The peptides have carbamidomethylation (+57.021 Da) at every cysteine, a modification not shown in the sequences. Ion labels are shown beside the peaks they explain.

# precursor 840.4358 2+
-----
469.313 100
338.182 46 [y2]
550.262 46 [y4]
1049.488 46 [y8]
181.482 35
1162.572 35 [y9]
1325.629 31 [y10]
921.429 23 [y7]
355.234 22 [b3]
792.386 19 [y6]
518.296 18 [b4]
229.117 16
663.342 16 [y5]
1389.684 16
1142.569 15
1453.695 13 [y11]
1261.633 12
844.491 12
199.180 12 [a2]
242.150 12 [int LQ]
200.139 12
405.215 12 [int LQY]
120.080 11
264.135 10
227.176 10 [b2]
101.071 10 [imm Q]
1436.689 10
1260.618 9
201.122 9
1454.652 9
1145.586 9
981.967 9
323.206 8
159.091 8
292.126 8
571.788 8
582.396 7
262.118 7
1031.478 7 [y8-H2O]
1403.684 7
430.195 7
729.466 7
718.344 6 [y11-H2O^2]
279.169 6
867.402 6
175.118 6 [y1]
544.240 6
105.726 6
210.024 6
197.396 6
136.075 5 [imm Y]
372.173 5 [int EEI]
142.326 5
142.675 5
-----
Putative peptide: LLQYIQEEIPDYR
Confidence: 99%
Molecular formula: C77H118N18O24 | Backbone bonds with an ion: 10 of 12 | Protein: Phosphoribosyl pyrophosphate synthase-associated protein 2 (PRPSAP2, O60256) | Organism: Homo sapiens | Specificity: one end was not made by the enzyme | Order taken from the database: P10-D11

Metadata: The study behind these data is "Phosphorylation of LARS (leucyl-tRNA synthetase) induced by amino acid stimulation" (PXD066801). The sample material stems from Homo sapiens. The study asks which post-translational modifications leucyl-tRNA synthetase (LARS) acquires when cells are stimulated with amino acids, linked to its lysosomal, mTORC1-activating role. FLAG-tagged LARS expressed in HEK293T cells was affinity-purified after 24 h amino acid starvation or after 1 h amino acid restimulation, and the LARS gel band was analysed for phosphorylation. Recorded for this sample: strain: HEK293T; material: cells; genotype: overexpression of FLAG-tagged LARS; extract: anti-FLAG affinity purification, in-gel digest of LARS band. Digestion of the proteins employed trypsin. Instrument for these spectra: Orbitrap Eclipse.